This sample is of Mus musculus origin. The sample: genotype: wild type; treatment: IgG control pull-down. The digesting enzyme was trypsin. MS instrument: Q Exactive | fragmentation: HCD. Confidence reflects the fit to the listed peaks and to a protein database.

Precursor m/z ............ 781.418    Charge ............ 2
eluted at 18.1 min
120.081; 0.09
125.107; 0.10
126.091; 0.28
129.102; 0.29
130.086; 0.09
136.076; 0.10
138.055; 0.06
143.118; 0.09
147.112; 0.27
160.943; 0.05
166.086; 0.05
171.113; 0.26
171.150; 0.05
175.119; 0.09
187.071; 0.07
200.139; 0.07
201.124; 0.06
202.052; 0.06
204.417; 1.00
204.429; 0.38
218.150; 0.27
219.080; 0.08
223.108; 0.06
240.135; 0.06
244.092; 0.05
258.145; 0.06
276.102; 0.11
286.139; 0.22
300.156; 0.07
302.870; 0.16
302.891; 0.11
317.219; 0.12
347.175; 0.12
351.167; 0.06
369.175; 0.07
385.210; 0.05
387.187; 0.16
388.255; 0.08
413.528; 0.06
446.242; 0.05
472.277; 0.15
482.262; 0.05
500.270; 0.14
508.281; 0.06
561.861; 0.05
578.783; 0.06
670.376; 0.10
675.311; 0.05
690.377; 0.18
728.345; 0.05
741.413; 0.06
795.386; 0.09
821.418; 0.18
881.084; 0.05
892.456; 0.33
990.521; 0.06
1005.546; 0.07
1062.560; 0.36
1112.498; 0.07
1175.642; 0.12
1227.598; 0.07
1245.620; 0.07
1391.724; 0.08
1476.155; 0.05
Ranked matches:
- (ac)-KSEIGIAMGSGTAVAK, 0.90
Formula: C66H116N18O23S
Calculated mass: 1560.8181 Da
Intensity explained: 51%
Bond coverage: 12 of 15
Protein match: Sarcoplasmic/endoplasmic reticulum calcium ATPase 2 (Atp2a2, O55143)
Protein positions: 712-727
Protein's organism: Mus musculus
Neutral mass: 1560.821 Da
Order not fixed by the main ion series: G9-T12
What each peak is:
1062.560 y12
892.456 y10
129.102 y1-H2O
218.150 y2
147.112 y1
171.113 b1
821.418 y9
690.377 y8
387.187 b3
472.277 y5-NH3
500.270 b4
1175.642 y13
317.219 y3
276.102 MGS internal
670.376 b6
130.086 y1-NH3
143.118 a1
1391.724 y15
388.255 y4
1227.598 b13-H2O
369.175 b3-H2O
200.139 y2-H2O
1005.546 y11
1245.620 b13
300.156 EIG internal
258.145 b2
741.413 b7
240.135 b2-H2O
578.783 b12-H2O^2
201.124 y2-NH3
482.262 b4-H2O